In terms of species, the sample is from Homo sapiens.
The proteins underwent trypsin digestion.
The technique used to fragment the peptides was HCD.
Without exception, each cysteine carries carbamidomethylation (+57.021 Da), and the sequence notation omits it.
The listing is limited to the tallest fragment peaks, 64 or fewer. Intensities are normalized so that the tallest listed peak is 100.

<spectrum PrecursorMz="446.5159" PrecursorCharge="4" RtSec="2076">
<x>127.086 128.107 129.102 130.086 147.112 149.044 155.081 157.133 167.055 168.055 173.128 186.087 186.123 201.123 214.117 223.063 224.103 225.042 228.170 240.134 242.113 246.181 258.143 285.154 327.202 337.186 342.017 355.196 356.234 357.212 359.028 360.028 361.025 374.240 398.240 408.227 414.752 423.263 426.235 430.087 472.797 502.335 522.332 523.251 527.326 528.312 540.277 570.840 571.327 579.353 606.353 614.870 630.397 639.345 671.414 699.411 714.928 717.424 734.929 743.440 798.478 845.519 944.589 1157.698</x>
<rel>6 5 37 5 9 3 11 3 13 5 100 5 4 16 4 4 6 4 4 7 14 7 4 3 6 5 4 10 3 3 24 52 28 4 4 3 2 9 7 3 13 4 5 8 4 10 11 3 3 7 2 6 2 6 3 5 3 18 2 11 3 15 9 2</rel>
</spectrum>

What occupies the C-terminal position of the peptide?
Lysine (K)

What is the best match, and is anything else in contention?
SLPGSLANVVKSQKQVK - near certain, 99%

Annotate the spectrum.
127.086 = int. PG-CO | 129.102 = y1-H2O | 130.086 = y1-NH3 | 147.112 = y1 | 155.081 = int. PG | 173.128 = a2 | 186.087 = int. AN | 186.123 = int. NV-CO | 201.123 = b2 | 214.117 = int. NV | 224.103 = int. PGS-H2O | 228.170 = y2-H2O | 240.134 = int. GSL-H2O | 242.113 = int. PGS | 246.181 = y2 | 258.143 = int. GSL | 285.154 = int. ANV | 327.202 = a4 | 337.186 = b4-H2O | 355.196 = b4 | 357.212 = y3-NH3 | 374.240 = y3 | 398.240 = int. LANV | 414.752 = y7-NH3(2+) | 423.263 = y7(2+) | 426.235 = int. PGSLA | 472.797 = y8(2+) | 502.335 = y4 | 522.332 = y9(2+) | 528.312 = y15(3+) | 540.277 = int. PGSLAN | 570.840 = y10-NH3(2+) | 579.353 = y10(2+) | 606.353 = y11-NH3(2+) | 614.870 = y11(2+) | 630.397 = y5 | 671.414 = y12(2+) | 699.411 = y6-H2O | 714.928 = y13(2+) | 717.424 = y6 | 734.929 = y14-NH3(2+) | 743.440 = y14(2+) | 845.519 = y7 | 944.589 = y8 | 1157.698 = y10

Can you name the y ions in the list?
y1, y2, y3, y4, y5, y6, y7, y8, y9, y10, y11, y12, y13, y14 and y15.

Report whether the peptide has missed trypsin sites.
2 missed: after K11 and K14.

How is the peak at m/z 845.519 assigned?
Peak m/z 845.519 -> y7: the last 7 residues (KSQKQVK), charge 1+.

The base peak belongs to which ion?
The ion at m/z 173.128 is a2, corresponding to the first 2 residues (SL), charge 1+, minus CO.